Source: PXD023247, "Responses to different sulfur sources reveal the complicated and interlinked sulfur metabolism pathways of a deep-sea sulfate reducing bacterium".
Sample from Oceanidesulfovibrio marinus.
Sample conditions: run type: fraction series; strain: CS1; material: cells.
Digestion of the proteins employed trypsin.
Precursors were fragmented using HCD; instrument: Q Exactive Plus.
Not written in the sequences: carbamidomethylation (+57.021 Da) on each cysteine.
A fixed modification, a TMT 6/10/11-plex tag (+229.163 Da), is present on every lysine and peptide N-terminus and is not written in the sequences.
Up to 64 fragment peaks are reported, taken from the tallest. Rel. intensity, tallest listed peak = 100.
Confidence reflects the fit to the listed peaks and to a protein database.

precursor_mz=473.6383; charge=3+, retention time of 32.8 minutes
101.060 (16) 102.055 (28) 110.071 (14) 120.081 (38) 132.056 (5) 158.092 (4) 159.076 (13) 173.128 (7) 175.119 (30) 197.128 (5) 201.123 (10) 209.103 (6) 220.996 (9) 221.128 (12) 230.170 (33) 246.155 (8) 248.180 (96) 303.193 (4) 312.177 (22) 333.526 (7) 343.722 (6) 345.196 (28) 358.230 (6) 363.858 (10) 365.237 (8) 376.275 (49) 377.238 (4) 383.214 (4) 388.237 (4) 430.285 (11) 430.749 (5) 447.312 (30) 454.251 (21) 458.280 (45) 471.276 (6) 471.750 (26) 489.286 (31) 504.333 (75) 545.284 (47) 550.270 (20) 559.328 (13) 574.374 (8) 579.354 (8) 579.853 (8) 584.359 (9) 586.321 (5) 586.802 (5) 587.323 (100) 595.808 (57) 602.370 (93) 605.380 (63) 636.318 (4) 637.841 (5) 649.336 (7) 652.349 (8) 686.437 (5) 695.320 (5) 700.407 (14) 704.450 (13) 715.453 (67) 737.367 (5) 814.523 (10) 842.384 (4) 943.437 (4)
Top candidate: SATIIVTGAK - almost certain, 99%
Chemical formula: C58[13C]8H117N13[15N]2O18
Share of listed intensity explained: 39%
Protein: 4-hydroxy-tetrahydrodipicolinate reductase (dapB, A0ABX6NEU1)
Protein positions: 2-11
Taxon: Oceanidesulfovibrio marinus
Observed mass: 1417.893 Da
Residues whose order the peaks leave open: S1-A2
Ions assigned: 230.17 [tag ion], 303.19 [y4^2+], 343.72 [y5-H2O^2+], 376.28 [y1], 388.24 [b2], 430.29 [y2-NH3], 447.31 [y2], 471.28 [b3-H2O], 489.29 [b3], 504.33 [y3], 574.37 [a4], 584.36 [b4-H2O], 602.37 [b4], 605.38 [y4], 686.44 [y5-H2O], 704.45 [y5], 715.45 [b5], 814.52 [b6]